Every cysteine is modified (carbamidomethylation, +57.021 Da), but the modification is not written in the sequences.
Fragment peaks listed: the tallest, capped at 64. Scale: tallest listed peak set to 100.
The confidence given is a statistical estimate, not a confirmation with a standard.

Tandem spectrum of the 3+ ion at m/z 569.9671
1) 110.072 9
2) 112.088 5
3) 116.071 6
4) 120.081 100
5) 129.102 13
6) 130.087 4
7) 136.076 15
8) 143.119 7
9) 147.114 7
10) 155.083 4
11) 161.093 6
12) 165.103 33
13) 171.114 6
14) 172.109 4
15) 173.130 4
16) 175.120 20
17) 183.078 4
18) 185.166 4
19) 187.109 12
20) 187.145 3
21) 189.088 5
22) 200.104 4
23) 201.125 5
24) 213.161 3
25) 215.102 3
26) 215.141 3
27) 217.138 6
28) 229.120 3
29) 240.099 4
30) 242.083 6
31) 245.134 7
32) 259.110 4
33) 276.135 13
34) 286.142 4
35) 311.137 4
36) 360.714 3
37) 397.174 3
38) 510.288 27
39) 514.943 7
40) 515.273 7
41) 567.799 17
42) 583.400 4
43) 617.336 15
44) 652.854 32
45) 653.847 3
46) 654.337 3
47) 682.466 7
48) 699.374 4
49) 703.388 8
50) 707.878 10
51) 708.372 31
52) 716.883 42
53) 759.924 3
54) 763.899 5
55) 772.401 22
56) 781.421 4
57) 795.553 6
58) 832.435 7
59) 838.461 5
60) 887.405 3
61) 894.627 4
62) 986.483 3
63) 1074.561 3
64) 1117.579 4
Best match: FQQAVDAVEEFLRR - 99%
Formula: C76H118N22O23
Mass error: +3.2 ppm
Cleavages seen: 7 of 13
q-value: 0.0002
Protein: Cytokine-like nuclear factor N-PAC (GLYR1, Q49A26)
Residues: 79-92
Species: Homo sapiens
Measured neutral mass: 1706.879 Da
Residues the ladder does not order: F1-Q2, A7-E9, E10-R13
Fragment annotation:
1) 110.072 9 = ?
2) 112.088 5 = Imm-R-NH3
3) 116.071 6 = ?
4) 120.081 100 = Imm-F
5) 129.102 13 = ?
6) 130.087 4 = ?
7) 136.076 15 = ?
8) 143.119 7 = AV-CO internal
9) 147.114 7 = ?
10) 155.083 4 = ?
11) 161.093 6 = ?
12) 165.103 33 = ?
13) 171.114 6 = AV internal
14) 172.109 4 = QA-CO internal
15) 173.130 4 = ?
16) 175.120 20 = y1
17) 183.078 4 = ?
18) 185.166 4 = ?
19) 187.109 12 = VD-CO internal
20) 187.145 3 = ?
21) 189.088 5 = ?
22) 200.104 4 = QA internal
23) 201.125 5 = VE-CO internal
24) 213.161 3 = ?
25) 215.102 3 = VD internal
26) 215.141 3 = ?
27) 217.138 6 = ?
28) 229.120 3 = VE internal
29) 240.099 4 = ?
30) 242.083 6 = ?
31) 245.134 7 = ?
32) 259.110 4 = b2-NH3
33) 276.135 13 = b2
34) 286.142 4 = AVD internal
35) 311.137 4 = ?
36) 360.714 3 = y5 2+
37) 397.174 3 = ?
38) 510.288 27 = y8 2+
39) 514.943 7 = ?
40) 515.273 7 = ?
41) 567.799 17 = y9 2+
42) 583.400 4 = ?
43) 617.336 15 = y10 2+
44) 652.854 32 = y11 2+
45) 653.847 3 = ?
46) 654.337 3 = ?
47) 682.466 7 = ?
48) 699.374 4 = ?
49) 703.388 8 = y5-NH3
50) 707.878 10 = y12-H2O 2+
51) 708.372 31 = y12-NH3 2+
52) 716.883 42 = y12 2+
53) 759.924 3 = ?
54) 763.899 5 = ?
55) 772.401 22 = y13-NH3 2+
56) 781.421 4 = ?
57) 795.553 6 = ?
58) 832.435 7 = y6-NH3
59) 838.461 5 = ?
60) 887.405 3 = ?
61) 894.627 4 = ?
62) 986.483 3 = ?
63) 1074.561 3 = ?
64) 1117.579 4 = ?

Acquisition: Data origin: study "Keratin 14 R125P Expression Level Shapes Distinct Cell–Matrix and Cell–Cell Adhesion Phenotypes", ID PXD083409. The sample under study is from Homo sapiens. Sample conditions: material: integrin adhesion complexes from keratinocytes; time: 72 h culture; extract: DTBP-crosslinked integrin adhesion complex isolation, in-gel trypsin digestion. Proteins were subjected to digestion with trypsin. Analysis was carried out on Q Exactive HF.